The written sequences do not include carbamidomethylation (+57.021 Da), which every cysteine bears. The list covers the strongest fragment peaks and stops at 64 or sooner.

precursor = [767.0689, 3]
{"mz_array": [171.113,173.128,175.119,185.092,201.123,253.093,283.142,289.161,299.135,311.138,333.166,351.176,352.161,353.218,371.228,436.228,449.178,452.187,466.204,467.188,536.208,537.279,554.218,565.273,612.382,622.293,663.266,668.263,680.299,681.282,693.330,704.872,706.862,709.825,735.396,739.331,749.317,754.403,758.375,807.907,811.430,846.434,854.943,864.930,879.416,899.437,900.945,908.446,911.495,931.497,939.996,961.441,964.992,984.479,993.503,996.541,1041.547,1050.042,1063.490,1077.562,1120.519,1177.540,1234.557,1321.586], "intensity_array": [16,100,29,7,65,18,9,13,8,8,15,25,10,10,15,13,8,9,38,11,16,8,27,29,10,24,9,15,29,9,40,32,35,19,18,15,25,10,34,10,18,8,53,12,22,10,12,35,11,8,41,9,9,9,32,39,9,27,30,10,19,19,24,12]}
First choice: unassigned
Neutral mass: 2298.185 Da

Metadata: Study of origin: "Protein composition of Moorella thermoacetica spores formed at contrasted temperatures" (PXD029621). The biological source of the sample is Moorella thermoacetica ATCC 39073. Recorded for this sample: strain: ATCC 39073; material: spores; treatment: sporulation at 55 °C; medium: meat liver agar; extract: total spore protein extract. Proteins were cut into peptides with trypsin. Acquisition: HCD on Exactive Plus.